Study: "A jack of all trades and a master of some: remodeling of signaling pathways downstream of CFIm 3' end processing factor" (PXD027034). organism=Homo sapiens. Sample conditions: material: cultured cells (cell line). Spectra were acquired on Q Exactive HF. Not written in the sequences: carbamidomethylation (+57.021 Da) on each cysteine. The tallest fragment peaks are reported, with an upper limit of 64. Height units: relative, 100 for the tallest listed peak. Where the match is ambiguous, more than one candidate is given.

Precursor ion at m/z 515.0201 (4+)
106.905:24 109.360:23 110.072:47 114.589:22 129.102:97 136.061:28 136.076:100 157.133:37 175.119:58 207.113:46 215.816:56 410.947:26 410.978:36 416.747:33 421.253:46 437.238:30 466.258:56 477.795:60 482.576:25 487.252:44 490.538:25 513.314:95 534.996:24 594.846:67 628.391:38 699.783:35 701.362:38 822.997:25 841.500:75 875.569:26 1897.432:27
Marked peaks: none made
Possible peptides: no peptide assigned
Neutral mass: 2056.051 Da